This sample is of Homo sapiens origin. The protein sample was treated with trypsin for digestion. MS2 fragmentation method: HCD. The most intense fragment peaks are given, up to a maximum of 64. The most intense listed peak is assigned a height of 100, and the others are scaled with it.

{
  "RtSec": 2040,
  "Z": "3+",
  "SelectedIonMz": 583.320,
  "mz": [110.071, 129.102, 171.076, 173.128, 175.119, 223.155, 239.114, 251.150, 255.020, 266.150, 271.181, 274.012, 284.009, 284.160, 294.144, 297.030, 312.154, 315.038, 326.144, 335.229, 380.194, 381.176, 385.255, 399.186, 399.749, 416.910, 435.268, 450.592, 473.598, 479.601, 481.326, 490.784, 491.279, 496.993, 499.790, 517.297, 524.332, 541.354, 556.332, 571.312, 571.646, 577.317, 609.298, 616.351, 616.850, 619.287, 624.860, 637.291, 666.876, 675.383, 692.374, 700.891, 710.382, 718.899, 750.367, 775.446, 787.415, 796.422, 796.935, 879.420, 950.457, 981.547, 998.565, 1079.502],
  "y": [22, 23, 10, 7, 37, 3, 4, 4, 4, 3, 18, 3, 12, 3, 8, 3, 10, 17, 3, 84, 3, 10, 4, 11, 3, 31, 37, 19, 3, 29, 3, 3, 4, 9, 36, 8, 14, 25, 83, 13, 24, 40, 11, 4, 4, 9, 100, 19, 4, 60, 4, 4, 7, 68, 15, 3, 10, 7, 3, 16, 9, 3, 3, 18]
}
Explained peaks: {"175.119": "y1", "541.354": "y4", "271.181": "y4++", "335.229": "y5++", "399.749": "y6++", "435.268": "y7++", "998.565": "y8", "499.790": "y8++", "556.332": "y9++", "624.860": "y10++", "675.383": "y11++", "718.899": "y12++", "479.601": "y12+++", "775.446": "y13++", "517.297": "y13+++", "312.154": "b3", "399.186": "b4", "637.291": "b6", "750.367": "b7", "879.420": "b8", "950.457": "b9", "1079.502": "b10", "787.415": "b14++", "524.332": "y4-NH3", "981.547": "y8-NH3", "490.784": "y8-H2O++", "491.279": "y8-NH3++", "616.351": "y10-NH3++", "666.876": "y11-NH3++", "710.382": "y12-NH3++", "294.144": "b3-H2O", "381.176": "b4-H2O", "619.287": "b6-H2O", "171.076": "a2", "284.160": "a3", "609.298": "a6", "577.317": "prec-H2O+++", "223.155": "HL-CO internal", "239.114": "TH internal", "251.150": "HL internal", "326.144": "STH internal", "380.194": "HLE internal", "110.071": "imm(H)", "616.850": "y10-NH3++ iso1"}
Candidate: [-17.0265]-QSLSTHLEAEKPLRR [confident, 99%]
Modified residues: cyclisation to pyroglutamate on the N-terminus; Formula: C75H126N24O24; Theoretical neutral mass: 1746.9377 Da; Explained intensity: 82%; Bonds covered: 11 of 14; Species: Homo sapiens; Precursor neutral mass: 1746.938 Da; Residues the ladder does not order: Q1-S2, P12-R14